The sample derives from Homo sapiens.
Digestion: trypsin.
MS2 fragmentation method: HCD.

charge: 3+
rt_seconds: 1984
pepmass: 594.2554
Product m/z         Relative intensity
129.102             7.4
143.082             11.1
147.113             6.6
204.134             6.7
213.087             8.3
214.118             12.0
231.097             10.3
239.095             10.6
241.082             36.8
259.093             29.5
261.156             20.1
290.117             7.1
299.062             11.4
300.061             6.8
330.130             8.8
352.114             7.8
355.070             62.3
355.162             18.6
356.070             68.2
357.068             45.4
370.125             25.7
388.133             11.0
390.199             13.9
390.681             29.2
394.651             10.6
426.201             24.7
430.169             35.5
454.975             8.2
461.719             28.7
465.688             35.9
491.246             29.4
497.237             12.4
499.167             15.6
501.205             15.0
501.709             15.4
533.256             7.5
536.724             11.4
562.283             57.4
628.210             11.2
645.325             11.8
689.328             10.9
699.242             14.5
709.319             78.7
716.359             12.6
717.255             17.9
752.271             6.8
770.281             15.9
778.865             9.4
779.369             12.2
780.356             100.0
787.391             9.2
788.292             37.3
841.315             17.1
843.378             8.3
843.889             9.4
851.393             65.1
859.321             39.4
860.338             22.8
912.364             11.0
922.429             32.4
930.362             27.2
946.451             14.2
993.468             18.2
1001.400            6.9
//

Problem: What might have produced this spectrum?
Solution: EEEEEAAAAAAM(ox)ATEGGK (0.99)

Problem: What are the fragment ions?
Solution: 147.113 -> y1, 204.134 -> y2, 261.156 -> y3, 390.199 -> y4, 491.246 -> y5, 562.283 -> y6, 709.319 -> y7, 355.162 -> y7^2, 780.356 -> y8, 390.681 -> y8^2, 851.393 -> y9, 426.201 -> y9^2, 922.429 -> y10, 461.719 -> y10^2, 993.468 -> y11, 497.237 -> y11^2, 259.093 -> b2, 388.133 -> b3, 717.255 -> b6, 788.292 -> b7, 930.362 -> b9, 1001.400 -> b10, 129.102 -> y1-18, 716.359 -> y8-64, 787.391 -> y9-64, 241.082 -> b2-18, 370.125 -> b3-18, 499.167 -> b4-18, 628.210 -> b5-18, 699.242 -> b6-18, 770.281 -> b7-18, 841.315 -> b8-18, 912.364 -> b9-18, 231.097 -> a2, 143.082 -> int(AA), 214.118 -> int(AAA), 290.117 -> int(AAM(ox)), 330.130 -> int(EEA)

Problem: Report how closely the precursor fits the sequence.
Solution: Taking 594.2562 as the calculated m/z, the error equals -1.4 ppm.

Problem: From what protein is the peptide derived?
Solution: Transcription factor Sp4 (SP4, Q02446), residues 7 to 24.